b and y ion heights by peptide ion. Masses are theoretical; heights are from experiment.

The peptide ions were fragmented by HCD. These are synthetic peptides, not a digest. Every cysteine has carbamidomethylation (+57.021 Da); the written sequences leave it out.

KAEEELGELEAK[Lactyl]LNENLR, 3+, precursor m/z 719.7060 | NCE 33
758.416: 1000 y6; 645.331: 913 y5; 886.415: 557 b8; 1029.569: 461 y8; 958.532: 442 y7; 175.119: 230 y1; 999.499: 220 b9; 1199.579: 217 b11; 1128.542: 191 b10; 531.289: 190 y4;
1158.611: 163 y9; 402.246: 147 y3; 700.351: 140 b6; 757.373: 113 b7; 479.769: 76 y7 2+; 1399.695: 76 b12; 288.203: 73 y2; 587.267: 73 b5; 329.182: 45 b3; 458.225: 37 b4;
515.288: 29 y8 2+; 200.139: 28 b2; 1271.695: 24 y10

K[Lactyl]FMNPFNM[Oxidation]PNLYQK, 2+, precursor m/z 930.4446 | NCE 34
147.113: 1000 y1; 348.192: 576 b2; 762.414: 500 y6; 479.232: 286 b3; 275.171: 275 y2; 438.235: 266 y3; 593.275: 213 b4; 1267.614: 201 y10; 455.229: 164 y7 2+; 857.392: 162 b13 2+

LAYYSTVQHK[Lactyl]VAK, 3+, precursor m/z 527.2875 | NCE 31
185.128: 1000 b2; 616.835: 690 y10 2+; 698.367: 673 y11 2+; 147.113: 436 y1; 733.886: 396 y12 2+; 535.304: 382 y9 2+; 317.218: 368 y3; 1069.600: 318 y9; 218.150: 286 y2; 654.393: 271 y5;
782.452: 264 y6; 517.334: 244 y4; 881.520: 133 y7; 1232.663: 128 y10; 491.788: 126 y8 2+; 982.568: 101 y8; 441.264: 96 y7 2+; 632.322: 66 b10 2+; 159.113: 18 y3 2+; 391.730: 15 y6 2+;
717.375: 15 b12 2+